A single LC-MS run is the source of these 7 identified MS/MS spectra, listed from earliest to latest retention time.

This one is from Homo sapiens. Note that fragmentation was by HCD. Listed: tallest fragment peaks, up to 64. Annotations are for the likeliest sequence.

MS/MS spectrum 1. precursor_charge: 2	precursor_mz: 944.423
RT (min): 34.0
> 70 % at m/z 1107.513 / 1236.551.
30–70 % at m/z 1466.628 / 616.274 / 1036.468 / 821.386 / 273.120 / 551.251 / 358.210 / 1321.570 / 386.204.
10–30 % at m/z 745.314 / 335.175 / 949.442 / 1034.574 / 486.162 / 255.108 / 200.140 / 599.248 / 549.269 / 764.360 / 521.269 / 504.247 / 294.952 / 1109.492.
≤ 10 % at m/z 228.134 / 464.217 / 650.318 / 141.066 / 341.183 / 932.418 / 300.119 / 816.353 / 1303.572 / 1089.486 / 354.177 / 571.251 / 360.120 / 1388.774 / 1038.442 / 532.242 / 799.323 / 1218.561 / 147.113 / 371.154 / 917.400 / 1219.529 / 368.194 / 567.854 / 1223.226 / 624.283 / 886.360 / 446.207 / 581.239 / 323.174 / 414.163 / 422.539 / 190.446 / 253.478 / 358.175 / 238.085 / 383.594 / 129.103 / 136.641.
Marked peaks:
147.113 y1 +K
335.175 y3 +GM
464.217 y4 +E
551.251 y5 +S
650.318 y6 +V
764.360 y7 +N
821.386 y8 +G
949.442 y9 +Q
1036.468 y10 +S
1107.513 y11 +A
1236.551 y12 +E
129.103 y1-H2O
446.207 y4-H2O
932.418 y9-NH3
1219.529 y12-NH3
200.140 int NI-CO
228.134 int NI
255.108 int SQG-H2O
273.120 int SQG
358.175 int GNVS
ID: TNIYC[+57.0215]EASQGNVSEGMK, probability 0.90

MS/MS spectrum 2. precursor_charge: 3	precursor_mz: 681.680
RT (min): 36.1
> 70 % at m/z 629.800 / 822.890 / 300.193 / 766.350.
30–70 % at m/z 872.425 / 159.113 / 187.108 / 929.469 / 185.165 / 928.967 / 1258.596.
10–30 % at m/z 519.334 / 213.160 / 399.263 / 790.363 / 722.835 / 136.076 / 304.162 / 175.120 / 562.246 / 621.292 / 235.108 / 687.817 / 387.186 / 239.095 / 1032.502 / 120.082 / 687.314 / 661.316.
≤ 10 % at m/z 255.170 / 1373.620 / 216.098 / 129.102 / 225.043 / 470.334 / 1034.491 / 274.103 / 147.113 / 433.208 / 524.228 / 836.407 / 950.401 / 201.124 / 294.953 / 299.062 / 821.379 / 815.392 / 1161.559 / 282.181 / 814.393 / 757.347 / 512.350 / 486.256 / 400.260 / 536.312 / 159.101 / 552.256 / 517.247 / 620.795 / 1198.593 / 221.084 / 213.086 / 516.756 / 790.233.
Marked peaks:
175.120 y1 +R
304.162 y2 +E
433.208 y3 +E
562.246 y4 +E
661.316 y5 +V
790.363 y6 +E
1032.502 y8 +NK
516.756 y8++
1258.596 y10 +PE
629.800 y10++
1373.620 y11 +D
687.314 y11++
722.835 y12++ +A
766.350 y13++ +S
822.890 y14++ +I
872.425 y15++ +V
928.967 y16++ +I
187.108 b2 +SV
300.193 b3 +I
399.263 b4 +V
512.350 b5 +I
620.795 y10-H2O++
621.292 y10-NH3++
757.347 y13-H2O++
282.181 b3-H2O
159.113 a2
185.165 int VI-CO
201.124 int IS
213.086 int DP
213.160 int VI
274.103 int SAD
387.186 int ISAD
486.256 int KEVE
687.817 y11++ isotope
929.469 y16++ isotope
ID: SVIVISADPENKEVEEER, probability 0.99

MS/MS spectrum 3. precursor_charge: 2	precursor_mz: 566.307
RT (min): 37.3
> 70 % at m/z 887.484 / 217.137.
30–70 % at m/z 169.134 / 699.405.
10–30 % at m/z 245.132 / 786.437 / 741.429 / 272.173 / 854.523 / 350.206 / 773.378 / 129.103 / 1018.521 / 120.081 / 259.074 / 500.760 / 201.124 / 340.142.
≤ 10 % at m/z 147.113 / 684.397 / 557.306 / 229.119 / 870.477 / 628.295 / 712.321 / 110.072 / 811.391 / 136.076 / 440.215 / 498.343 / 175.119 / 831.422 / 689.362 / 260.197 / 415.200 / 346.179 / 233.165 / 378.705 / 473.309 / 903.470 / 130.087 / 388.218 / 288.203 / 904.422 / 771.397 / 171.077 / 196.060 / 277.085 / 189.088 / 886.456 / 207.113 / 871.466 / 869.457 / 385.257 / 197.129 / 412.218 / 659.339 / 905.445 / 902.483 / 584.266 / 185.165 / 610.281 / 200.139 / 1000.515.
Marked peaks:
147.113 y1 +K
260.197 y2 +L
473.309 y4 +NV
699.405 y6 +PE
350.206 y6++
786.437 y7 +S
887.484 y8 +T
1018.521 y9 +M
245.132 b2 +LM
346.179 b3 +T
129.103 y1-H2O
130.087 y1-NH3
1000.515 y9-H2O
500.760 y9-H2O++
415.200 b4-H2O
217.137 a2
557.306 precursor-H2O++
171.077 int TS-H2O
189.088 int TS
440.215 int PENV
ID: LMTSPENVLK, probability 0.99

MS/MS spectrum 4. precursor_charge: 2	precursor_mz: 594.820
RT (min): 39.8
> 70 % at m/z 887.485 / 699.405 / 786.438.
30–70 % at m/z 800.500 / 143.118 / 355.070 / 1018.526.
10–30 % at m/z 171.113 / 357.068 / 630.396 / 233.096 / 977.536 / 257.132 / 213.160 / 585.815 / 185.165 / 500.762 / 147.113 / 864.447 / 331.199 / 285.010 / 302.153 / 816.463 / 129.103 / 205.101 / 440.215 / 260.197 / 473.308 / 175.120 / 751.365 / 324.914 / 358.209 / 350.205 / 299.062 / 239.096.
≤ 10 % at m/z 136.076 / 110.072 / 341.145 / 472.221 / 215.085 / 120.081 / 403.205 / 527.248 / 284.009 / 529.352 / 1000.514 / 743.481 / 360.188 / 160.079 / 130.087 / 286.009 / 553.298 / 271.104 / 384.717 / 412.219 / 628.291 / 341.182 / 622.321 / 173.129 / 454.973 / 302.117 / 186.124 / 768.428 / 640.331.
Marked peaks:
147.113 y1 +K
260.197 y2 +L
473.308 y4 +NV
699.405 y6 +PE
350.205 y6++
786.438 y7 +S
887.485 y8 +T
1018.526 y9 +M
171.113 b2 +GL
302.153 b3 +M
403.205 b4 +T
129.103 y1-H2O
130.087 y1-NH3
768.428 y7-H2O
384.717 y7-H2O++
1000.514 y9-H2O
500.762 y9-H2O++
472.221 b5-H2O
143.118 a2
585.815 precursor-H2O++
185.165 int VL-CO
205.101 int MT-CO
213.160 int VL
215.085 int MT-H2O
233.096 int MT
341.145 int PEN
440.215 int PENV
553.298 int PENVL
ID: GLMTSPENVLK, probability 0.99

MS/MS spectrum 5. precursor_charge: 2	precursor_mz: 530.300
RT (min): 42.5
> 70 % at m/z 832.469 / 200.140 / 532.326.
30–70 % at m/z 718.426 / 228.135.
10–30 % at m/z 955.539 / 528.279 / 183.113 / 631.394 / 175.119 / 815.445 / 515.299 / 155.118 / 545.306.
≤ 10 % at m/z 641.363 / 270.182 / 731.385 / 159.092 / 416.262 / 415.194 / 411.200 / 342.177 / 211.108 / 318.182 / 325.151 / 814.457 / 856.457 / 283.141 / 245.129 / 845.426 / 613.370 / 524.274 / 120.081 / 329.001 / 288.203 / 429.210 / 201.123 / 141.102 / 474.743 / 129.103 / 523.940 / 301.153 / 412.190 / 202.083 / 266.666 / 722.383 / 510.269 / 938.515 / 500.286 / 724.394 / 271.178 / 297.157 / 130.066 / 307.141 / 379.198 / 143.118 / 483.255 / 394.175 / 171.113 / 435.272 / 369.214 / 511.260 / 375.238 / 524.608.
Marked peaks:
175.119 y1 +R
288.203 y2 +I
435.272 y3 +F
532.326 y4 +P
266.666 y4++
631.394 y5 +V
718.426 y6 +S
832.469 y7 +N
228.135 b2 +NL
342.177 b3 +N
429.210 b4 +S
528.279 b5 +V
271.178 y2-NH3
515.299 y4-NH3
814.457 y7-H2O
815.445 y7-NH3
211.108 b2-NH3
325.151 b3-NH3
411.200 b4-H2O
510.269 b5-H2O
200.140 a2
500.286 a5
202.083 int NS
245.129 int PF
283.141 int NSV-H2O
301.153 int NSV
120.081 imm. F
ID: NLNSVPFIR, probability 0.99

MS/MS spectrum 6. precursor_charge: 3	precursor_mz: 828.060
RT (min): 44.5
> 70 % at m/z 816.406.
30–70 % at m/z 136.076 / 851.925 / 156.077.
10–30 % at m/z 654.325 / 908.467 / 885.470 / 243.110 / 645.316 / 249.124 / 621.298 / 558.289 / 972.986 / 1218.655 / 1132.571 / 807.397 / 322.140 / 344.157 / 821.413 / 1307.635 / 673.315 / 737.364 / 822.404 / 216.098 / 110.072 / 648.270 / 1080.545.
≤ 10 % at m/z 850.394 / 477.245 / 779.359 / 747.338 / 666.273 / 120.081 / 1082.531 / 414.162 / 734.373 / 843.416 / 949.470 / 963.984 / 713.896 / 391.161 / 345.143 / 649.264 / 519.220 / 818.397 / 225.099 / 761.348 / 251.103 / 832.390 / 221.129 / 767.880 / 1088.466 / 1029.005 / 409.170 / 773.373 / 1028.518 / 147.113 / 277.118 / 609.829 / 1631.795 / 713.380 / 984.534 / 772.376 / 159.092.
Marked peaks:
156.077 y1 +H
243.110 y2 +S
344.157 y3 +T
558.289 y5 +TL
673.315 y6 +D
885.470 y8 +LV
984.534 y9 +V
1218.655 y11 +PH
609.829 y11++
767.880 y14++ +SDN
1631.795 y15 +P
816.406 y15++
851.925 y16++ +A
908.467 y17++ +L
972.986 y18++ +E
322.140 b3 +TGY
409.170 b4 +S
666.273 b6 +QE
779.359 b7 +L
850.394 b8 +A
225.099 y2-H2O
807.397 y15-H2O++
843.416 y16-NH3++
963.984 y18-H2O++
391.161 b4-H2O
519.220 b5-H2O
761.348 b7-H2O
832.390 b8-H2O
822.404 a8
216.098 int SQ
251.103 int YS
345.143 int SQE
414.162 int PSDN
648.270 int PSDNPH
110.072 imm. H
136.076 imm. Y
ID: TGYSQELAPSDNPHVLVDTLTSH with an M+1 precursor, probability 0.90

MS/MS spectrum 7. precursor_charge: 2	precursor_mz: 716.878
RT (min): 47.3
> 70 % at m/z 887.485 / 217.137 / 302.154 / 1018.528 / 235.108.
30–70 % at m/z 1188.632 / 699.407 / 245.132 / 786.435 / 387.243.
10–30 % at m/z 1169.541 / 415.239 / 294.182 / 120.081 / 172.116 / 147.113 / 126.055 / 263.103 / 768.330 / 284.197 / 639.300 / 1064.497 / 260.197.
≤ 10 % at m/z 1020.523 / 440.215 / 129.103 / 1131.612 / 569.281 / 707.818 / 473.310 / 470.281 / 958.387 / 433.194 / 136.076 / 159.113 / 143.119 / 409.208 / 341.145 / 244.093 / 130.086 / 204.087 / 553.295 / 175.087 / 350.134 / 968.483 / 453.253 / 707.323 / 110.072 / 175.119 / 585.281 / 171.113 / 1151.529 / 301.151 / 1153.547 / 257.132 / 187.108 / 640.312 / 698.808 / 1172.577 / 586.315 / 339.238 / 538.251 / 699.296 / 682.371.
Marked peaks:
147.113 y1 +K
260.197 y2 +L
473.310 y4 +NV
699.407 y6 +PE
786.435 y7 +S
887.485 y8 +T
1018.528 y9 +M
1131.612 y10 +L
1188.632 y11 +G
245.132 b2 +ML
302.154 b3 +G
415.239 b4 +L
129.103 y1-H2O
130.086 y1-NH3
217.137 a2
387.243 a4
143.119 int LG-CO
171.113 int LG
244.093 int EN
284.197 int LGL
341.145 int PEN
440.215 int PENV
553.295 int PENVL
ID: MLGLMTSPENVLK, probability 0.99